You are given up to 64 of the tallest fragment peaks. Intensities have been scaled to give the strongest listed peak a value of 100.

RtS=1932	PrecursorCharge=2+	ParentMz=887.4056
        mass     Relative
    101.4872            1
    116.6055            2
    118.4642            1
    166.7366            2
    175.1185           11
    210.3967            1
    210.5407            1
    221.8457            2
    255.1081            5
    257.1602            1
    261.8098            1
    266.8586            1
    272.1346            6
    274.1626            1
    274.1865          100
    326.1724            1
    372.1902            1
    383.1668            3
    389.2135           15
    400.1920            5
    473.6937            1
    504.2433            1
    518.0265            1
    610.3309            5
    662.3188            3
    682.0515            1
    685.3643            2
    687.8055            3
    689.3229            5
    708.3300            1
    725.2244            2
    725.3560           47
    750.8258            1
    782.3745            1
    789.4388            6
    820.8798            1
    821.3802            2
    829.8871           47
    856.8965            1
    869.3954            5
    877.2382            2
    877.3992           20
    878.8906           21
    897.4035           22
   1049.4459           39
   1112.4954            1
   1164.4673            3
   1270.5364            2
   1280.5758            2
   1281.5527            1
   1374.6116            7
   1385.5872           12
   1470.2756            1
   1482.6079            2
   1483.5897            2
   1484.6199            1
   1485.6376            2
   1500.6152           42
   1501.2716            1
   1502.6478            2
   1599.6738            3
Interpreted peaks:
175.1185: y1 +R
274.1865: y2 +V
389.2135: y3 +D
504.2433: y4 +D
877.3992: y8
1049.4459: y10 +GD
1164.4673: y11 +D
1374.6116: y13 +PL
687.8055: y13^2+
829.8871: y15^2+ +RQ
272.1346: b2 +DR
400.1920: b3 +Q
610.3309: b5 +PL
725.3560: b6 +D
782.3745: b7 +G
897.4035: b8 +D
1112.4954: b10 +SQ
1385.5872: b13 +SAD
1500.6152: b14 +D
1599.6738: b15 +V
257.1602: y2-NH3
372.1902: y3-NH3
1485.6376: y14-NH3
820.8798: y15-H2O^2+
821.3802: y15-NH3^2+
255.1081: b2-NH3
383.1668: b3-NH3
708.3300: b6-NH3
1482.6079: b14-H2O
1483.5897: b14-NH3
878.8906: prec-NH3^2+
326.1724: internal-PLD
Sequences that fit:
1. DRQPLDGDSQSADDVR (confidence 0.99)
Mods: none | Precursor mass error: +2.3 ppm | Share of listed intensity explained: 89% | Order not fixed by the main ion series: P4-L5, S9-Q10, S11-A12

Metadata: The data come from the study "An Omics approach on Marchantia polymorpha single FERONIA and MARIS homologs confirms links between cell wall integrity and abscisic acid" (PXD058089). The sample was sourced from Marchantia polymorpha. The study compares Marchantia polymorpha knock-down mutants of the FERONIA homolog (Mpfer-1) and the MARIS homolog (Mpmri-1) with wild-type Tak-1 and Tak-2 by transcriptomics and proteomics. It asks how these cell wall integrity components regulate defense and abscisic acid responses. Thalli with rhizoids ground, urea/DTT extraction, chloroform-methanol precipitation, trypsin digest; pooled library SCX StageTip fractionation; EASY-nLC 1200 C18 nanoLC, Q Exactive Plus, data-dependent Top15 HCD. Sample details: run type: fraction series; material: thallus with rhizoids; pooled conditions: Tak-1, Tak-2, Mpfer-1, Mpmri-1; extract: strong cation exchange fractionation; fraction: SCX fraction 5. Enzyme used for proteolysis: trypsin. Fragment spectra were generated by HCD and measured on Q Exactive Plus.